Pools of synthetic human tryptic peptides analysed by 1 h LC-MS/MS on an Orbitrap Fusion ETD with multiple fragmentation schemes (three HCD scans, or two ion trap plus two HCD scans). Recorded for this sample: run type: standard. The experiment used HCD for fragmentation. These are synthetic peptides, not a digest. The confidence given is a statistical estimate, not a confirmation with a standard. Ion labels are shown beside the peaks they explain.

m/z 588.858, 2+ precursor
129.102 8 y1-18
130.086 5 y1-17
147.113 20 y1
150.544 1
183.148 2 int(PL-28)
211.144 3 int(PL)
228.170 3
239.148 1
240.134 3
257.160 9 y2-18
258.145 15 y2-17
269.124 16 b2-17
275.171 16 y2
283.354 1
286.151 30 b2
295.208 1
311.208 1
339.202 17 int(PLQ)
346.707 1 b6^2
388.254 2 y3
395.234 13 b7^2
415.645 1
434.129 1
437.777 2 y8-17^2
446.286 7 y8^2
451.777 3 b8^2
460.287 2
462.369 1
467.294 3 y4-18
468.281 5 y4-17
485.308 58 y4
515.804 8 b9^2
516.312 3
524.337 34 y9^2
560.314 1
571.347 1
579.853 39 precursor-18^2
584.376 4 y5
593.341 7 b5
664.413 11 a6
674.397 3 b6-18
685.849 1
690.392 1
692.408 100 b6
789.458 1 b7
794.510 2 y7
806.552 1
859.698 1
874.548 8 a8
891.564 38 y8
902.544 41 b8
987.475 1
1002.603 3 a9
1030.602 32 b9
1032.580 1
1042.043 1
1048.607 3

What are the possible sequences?
ERPPLVPLQK
Confidence in the match: 99%

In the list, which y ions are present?
y1, y2, y3, y4, y5, y7, y8 and y9.

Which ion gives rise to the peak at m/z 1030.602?
The ion at m/z 1030.602 is b9, corresponding to the first 9 residues (ERPPLVPLQ), charge 1+.